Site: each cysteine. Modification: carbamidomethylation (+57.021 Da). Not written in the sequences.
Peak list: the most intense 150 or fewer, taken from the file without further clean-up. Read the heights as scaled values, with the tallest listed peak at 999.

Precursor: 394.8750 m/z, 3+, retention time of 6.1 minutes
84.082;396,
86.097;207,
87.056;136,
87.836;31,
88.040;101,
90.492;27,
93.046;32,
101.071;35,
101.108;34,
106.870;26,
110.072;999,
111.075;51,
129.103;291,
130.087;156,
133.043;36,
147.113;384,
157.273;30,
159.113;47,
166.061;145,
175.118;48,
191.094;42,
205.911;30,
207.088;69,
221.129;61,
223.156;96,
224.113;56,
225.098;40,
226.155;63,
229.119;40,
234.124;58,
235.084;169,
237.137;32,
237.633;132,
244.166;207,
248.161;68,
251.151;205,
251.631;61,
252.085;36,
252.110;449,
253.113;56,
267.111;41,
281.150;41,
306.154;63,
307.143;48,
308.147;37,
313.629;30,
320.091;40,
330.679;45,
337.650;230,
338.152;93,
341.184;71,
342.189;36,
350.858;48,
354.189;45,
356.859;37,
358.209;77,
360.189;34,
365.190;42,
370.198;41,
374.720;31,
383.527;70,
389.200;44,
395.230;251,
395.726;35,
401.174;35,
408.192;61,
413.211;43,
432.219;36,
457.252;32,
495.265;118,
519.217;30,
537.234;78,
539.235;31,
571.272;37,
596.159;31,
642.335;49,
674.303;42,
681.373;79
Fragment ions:
m/z 147.113: y(1)
m/z 244.166: y(2)
m/z 358.209: y(3)
m/z 495.265: y(4)
m/z 681.373: y(6)
m/z 341.184: y(6)²⁺
m/z 356.859: y(9)³⁺
m/z 252.110: b(2)
m/z 365.190: b(3)
m/z 251.631: b(4)²⁺
m/z 413.211: b(7)²⁺
m/z 129.103: y(1)-H2O
m/z 130.087: y(1)-NH3
m/z 226.155: y(2)-H2O
m/z 457.252: y(8)-H2O²⁺
m/z 235.084: b(2)-NH3
m/z 571.272: b(5)-H2O
m/z 87.056: a(1)
m/z 224.113: a(2)
m/z 389.200: parent-NH3³⁺
m/z 207.088: int HS-H2O
m/z 223.156: int HL-CO
m/z 225.098: int HS
m/z 237.137: int VH
m/z 251.151: int HL
m/z 84.082: imm(K-NH3)
m/z 86.097: imm(L/I)
m/z 101.108: imm(K)
m/z 110.072: imm(H)
m/z 111.075: imm(H) iso1
m/z 253.113: b(2) iso1
Possible peptides:
1. NHLHSVHNPK - 0.99
Molecular formula: C51H79N19O14; Cleavages seen: 8 of 9; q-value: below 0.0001; Order not fixed by the main ion series: S5-V6

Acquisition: The peptides result from digestion with trypsin. Fragmentation | HCD.